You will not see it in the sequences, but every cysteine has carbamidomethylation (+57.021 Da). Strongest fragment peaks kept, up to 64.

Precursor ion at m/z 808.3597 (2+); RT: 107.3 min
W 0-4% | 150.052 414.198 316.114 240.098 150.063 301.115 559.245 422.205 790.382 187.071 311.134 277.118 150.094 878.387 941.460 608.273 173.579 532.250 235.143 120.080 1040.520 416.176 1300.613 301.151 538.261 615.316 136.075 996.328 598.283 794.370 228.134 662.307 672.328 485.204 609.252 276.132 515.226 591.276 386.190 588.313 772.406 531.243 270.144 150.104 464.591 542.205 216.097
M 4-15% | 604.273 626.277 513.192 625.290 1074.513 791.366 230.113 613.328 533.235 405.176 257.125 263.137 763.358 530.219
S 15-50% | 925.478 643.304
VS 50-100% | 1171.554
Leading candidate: DAEEPPVDTAESAER (99%)
Modified residues: none | Molecular formula: C65H102N18O30 | Share of listed intensity explained: 40% | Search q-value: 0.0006 | Measured neutral mass: 1614.705 Da
Interpreted peaks:
187.071 → b2+
316.114 → b3+
542.205 → b5+
591.276 → y5+
662.307 → y6+
763.358 → y7+
878.387 → y8+
1074.513 → y10+
1171.554 → y11+
1300.613 → y12+

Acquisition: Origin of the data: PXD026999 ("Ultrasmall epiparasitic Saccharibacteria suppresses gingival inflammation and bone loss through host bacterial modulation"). Sample origin: Schaalia odontolytica. Cells grown 24 h in BHI; SDS boiling, freeze-thaw and washes to purify cell walls; mutanolysin release of cell wall proteins; FASP trypsin digestion; C18 cleanup; nanoLC-MS/MS on Orbitrap Fusion. Enzymatic digestion was performed using trypsin. The mass spectrometer was Orbitrap Fusion.